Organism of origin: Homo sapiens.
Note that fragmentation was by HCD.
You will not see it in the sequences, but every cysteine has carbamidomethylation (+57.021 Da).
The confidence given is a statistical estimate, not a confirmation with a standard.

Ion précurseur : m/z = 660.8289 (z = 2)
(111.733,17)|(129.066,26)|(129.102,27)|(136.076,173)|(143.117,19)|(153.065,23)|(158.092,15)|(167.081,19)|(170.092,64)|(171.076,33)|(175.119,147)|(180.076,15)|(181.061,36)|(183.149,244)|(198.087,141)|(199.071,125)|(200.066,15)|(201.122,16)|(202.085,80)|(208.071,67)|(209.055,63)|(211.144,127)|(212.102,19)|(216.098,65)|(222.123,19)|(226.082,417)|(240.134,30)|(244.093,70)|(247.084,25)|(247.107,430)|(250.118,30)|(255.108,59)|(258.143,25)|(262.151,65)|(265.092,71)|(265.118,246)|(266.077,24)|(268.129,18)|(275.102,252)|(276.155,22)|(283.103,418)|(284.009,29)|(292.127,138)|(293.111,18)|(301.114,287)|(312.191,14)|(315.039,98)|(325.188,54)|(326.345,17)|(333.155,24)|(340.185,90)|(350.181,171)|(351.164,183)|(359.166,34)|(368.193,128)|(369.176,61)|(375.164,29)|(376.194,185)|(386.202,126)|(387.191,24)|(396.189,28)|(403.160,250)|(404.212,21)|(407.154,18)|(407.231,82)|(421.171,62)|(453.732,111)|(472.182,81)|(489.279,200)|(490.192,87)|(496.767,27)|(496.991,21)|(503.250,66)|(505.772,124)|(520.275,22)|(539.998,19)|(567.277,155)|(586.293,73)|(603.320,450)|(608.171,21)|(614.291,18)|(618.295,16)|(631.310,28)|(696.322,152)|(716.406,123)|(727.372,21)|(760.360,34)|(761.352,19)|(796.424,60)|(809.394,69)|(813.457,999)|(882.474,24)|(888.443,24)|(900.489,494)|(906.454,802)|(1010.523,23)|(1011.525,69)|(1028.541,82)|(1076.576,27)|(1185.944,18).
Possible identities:
#1 EYQSPINLNSR: 0.99
Modified residues: none
Formula: C56H89N17O20
Precursor error: -2.8 ppm
Protein match: Carbonic anhydrase-related protein (CA8, P35219)
Organism: Homo sapiens
Marked peaks: y7 = 813.457, y8 = 900.489, y5 = 603.320, b2-H2O = 275.102, b3-H2O = 403.160, a2 = 265.118, int. PI-CO = 183.149, y4 = 489.279, y3 = 376.194, immonium Y = 136.076, y1 = 175.119, int. QS-H2O = 198.087, int. YQ = 292.127, int. PI = 211.144, y9-H2O++ = 505.772, y6 = 716.406, b4-H2O = 490.192, y9 = 1028.541, y7++ = 407.231, y5-NH3 = 586.293, y9-NH3 = 1011.525, y2 = 262.151, int. QS = 216.098, b3 = 421.171, y7-NH3 = 796.424, int. PIN = 325.188, y3-NH3 = 359.166, y8-H2O = 882.474, b2 = 293.111, y1-NH3 = 158.092